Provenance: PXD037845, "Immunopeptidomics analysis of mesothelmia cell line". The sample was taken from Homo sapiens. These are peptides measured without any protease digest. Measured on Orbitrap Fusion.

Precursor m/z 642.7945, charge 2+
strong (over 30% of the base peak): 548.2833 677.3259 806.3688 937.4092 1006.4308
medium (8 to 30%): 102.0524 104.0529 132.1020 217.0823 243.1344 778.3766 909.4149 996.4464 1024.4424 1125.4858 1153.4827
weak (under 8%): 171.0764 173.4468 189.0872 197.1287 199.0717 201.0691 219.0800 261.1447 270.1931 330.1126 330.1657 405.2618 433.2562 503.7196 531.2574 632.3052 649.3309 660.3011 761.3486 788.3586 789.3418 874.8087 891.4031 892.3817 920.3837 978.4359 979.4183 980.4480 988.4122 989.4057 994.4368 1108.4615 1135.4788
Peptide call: RIYDEEMSEL
Match confidence: 0.99
Alternative assignments: nothing close
Molecular formula: C54H85N13O21S
Intensity explained: 91%
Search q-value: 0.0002
Protein match: LON peptidase N-terminal domain and RING finger protein 2 (LONRF2, Q1L5Z9)
Protein's organism: Homo sapiens
Observed mass: 1283.574 Da
Residues whose order the peaks leave open: R1-I2
Annotation: imm M (104.0529), y1 (132.1020), int SE-CO (189.0872), int SE-H2O (199.0717), int MS-H2O (201.0691), int SE (217.0823), int MS (219.0800), y2-H2O (243.1344), y2 (261.1447), b2 (270.1931), y3-H2O (330.1657), a3 (405.2618), b3 (433.2562), b8-H2O 2+ (503.7196), b4-NH3 (531.2574), b4 (548.2833), a5 (649.3309), b5-NH3 (660.3011), b5 (677.3259), a6 (778.3766), b6-H2O (788.3586), b6-NH3 (789.3418), b6 (806.3688), a7 (909.4149), b7-NH3 (920.3837), b7 (937.4092), a8 (996.4464), b8-H2O (1006.4308), b8 (1024.4424), a9 (1125.4858), b9-H2O (1135.4788), b9 (1153.4827)